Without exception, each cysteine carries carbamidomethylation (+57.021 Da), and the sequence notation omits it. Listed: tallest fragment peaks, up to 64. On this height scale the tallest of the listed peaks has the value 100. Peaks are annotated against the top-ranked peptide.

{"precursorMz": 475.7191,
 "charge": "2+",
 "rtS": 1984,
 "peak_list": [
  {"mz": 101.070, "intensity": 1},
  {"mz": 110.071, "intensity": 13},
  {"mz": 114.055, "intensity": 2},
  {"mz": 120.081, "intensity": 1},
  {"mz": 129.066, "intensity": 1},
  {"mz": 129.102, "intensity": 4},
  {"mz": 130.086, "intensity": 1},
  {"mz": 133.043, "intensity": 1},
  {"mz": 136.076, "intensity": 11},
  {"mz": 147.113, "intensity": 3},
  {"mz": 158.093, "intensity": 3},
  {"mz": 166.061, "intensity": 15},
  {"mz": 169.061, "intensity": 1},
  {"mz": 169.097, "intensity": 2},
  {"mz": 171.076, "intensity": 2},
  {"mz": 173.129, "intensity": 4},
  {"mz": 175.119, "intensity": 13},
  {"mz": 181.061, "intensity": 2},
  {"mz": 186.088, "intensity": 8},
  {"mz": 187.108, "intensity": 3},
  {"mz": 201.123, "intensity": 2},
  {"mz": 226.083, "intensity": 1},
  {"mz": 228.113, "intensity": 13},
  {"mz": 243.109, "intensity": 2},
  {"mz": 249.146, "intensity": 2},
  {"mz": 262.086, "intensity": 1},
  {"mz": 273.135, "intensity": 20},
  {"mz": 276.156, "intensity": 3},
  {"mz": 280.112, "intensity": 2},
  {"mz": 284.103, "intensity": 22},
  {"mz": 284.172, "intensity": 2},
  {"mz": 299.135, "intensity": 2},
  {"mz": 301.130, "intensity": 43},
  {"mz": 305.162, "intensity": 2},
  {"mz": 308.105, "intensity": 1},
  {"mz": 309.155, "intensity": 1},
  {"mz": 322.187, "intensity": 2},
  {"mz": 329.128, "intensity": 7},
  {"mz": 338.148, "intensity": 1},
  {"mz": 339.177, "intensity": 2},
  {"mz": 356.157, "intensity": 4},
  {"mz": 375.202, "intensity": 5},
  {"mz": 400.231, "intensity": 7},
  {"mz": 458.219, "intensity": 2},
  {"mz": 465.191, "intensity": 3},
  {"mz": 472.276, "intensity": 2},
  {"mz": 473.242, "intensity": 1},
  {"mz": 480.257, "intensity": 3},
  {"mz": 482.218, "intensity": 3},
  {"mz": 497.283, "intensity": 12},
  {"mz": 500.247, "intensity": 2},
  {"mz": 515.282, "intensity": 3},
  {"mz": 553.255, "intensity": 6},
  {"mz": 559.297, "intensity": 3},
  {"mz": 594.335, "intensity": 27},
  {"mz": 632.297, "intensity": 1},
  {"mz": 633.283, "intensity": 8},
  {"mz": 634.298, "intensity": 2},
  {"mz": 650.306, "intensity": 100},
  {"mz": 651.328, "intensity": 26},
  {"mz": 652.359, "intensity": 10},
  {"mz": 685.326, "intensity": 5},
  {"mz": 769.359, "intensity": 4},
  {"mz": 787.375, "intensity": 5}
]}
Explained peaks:
110.071 Imm-H
120.081 Imm-F
133.043 Imm-C(cam)
136.076 Imm-Y
158.093 y1-NH3+
169.097 PA internal
175.119 y1+
273.135 a2+
280.112 CF-CO internal
301.130 b2+
305.162 y2-NH3+
308.105 CF internal
322.187 y2+
329.128 PAC internal
465.191 y3-NH3+
482.218 y3+
553.255 y4+
633.283 y5-NH3+
650.306 y5+
Candidate: YHPACFR (prob. 99%)
PTMs: only the fixed ones; Elemental formula: C43H59N13O10S; Theoretical neutral mass: 949.4229 Da; Error: +0.8 ppm; Explained intensity: 52%; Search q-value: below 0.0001; Order taken from the database: Y1-H2

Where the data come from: Recorded for this sample: organism: Cuerna striata; material: spermatostyles (pooled from several males); extract: SDS-PAGE gel slice, in-gel tryptic digest; fraction: gel slice 3. Digested with trypsin. Instrument: Orbitrap Fusion Lumos.